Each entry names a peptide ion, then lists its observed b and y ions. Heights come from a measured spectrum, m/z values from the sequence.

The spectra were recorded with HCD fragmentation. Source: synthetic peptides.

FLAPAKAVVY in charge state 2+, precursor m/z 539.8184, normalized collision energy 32
182.0812 <40%> y1
261.1598 <100%> b2
281.1496 <12%> y2
332.1969 <16%> b3
350.2130 <7%> b7++
374.2236 <26%> y7++
409.7422 <3%> y8++
429.2496 <1%> b4
500.2867 <3%> b5
579.3501 <7%> y5
628.3817 <2%> b6
650.3872 <6%> y6
699.4188 <14%> b7
747.4399 <39%> y7
798.4872 <23%> b8
818.4771 <35%> y8
897.5557 <5%> b9
931.5612 <1%> y9

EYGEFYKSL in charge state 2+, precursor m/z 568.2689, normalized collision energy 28
132.1019 <28%> y1
219.1339 <44%> y2
293.1132 <15%> b2
347.2289 <59%> y3
350.1347 <8%> b3
479.1772 <7%> b4
503.7477 <8%> y8++
510.2922 <60%> y4
657.3607 <97%> y5
786.4033 <15%> y6
843.4247 <100%> y7
1004.4360 <7%> b8

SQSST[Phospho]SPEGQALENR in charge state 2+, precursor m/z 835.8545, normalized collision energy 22
175.1190 <5%> y1
216.0979 <21%> b2
289.1619 <20%> y2
303.1299 <12%> b3
418.2045 <23%> y3
531.2885 <14%> y4
602.3256 <26%> y5
658.2079 <15%> b6
728.3092 <41%> y13++
884.3033 <10%> b8
916.4483 <6%> y8
1013.5010 <100%> y9
1069.3834 <8%> b10
1100.5331 <29%> y10
1140.4205 <10%> b11
1382.5471 <8%> b13
1455.6111 <14%> y13

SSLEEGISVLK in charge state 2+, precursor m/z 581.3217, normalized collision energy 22
147.1128 <18%> y1
175.0713 <35%> b2
260.1969 <21%> y2
288.1554 <22%> b3
359.2653 <8%> y3
417.1980 <35%> b4
437.7477 <3%> y8++
446.2973 <40%> y4
494.2897 <100%> y9++
537.8057 <13%> y10++
546.2406 <18%> b5
559.3813 <9%> y5
603.2620 <5%> b6
616.4028 <61%> y6
716.3461 <8%> b7
745.4454 <65%> y7
803.3781 <2%> b8
874.4880 <69%> y8
902.4465 <2%> b9
987.5721 <27%> y9
1015.5306 <3%> b10
1074.6041 <1%> y10

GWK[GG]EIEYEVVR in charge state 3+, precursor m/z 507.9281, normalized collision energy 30
175.1190 <23%> y1
244.1080 <18%> b2
274.1874 <20%> y2
308.1479 <2%> b4++
333.1845 <11%> y5++
364.6899 <1%> b5++
373.2558 <53%> y3
486.2459 <11%> b3
502.2984 <71%> y4
615.2885 <24%> b4
639.8381 <14%> y9++
665.3617 <100%> y5
728.3726 <17%> b5
794.4043 <36%> y6
857.4152 <13%> b6
907.4883 <8%> y7
1020.4785 <3%> b7
1036.5310 <3%> y8
1149.5211 <1%> b8

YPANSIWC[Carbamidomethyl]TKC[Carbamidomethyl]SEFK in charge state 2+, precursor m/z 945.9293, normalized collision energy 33
147.1128 <12%> y1
261.1234 <35%> b2
294.1812 <38%> y2
332.1605 <23%> b3
423.2238 <6%> y3
446.2034 <17%> b4
510.2558 <15%> y4
533.2354 <15%> b5
623.2732 <4%> y9++
646.3195 <11%> b6
670.2865 <35%> y5
780.3527 <16%> y12++
798.3815 <20%> y6
815.8713 <8%> y13++
832.3988 <4%> b7
864.3976 <52%> y14++
899.4291 <30%> y7
992.4294 <4%> b8
1059.4598 <49%> y8
1245.5391 <100%> y9
1358.6232 <19%> y10
1445.6552 <22%> y11
1559.6981 <16%> y12
1597.6774 <6%> b13
1630.7352 <18%> y13

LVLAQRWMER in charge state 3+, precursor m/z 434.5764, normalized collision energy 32
175.1190 <13%> y1
213.1598 <9%> b2
304.1616 <1%> y2
435.2020 <2%> y3
453.2242 <3%> y6++
488.7427 <16%> y7++
545.2847 <100%> y8++
594.8190 <26%> y9++
621.2814 <5%> y4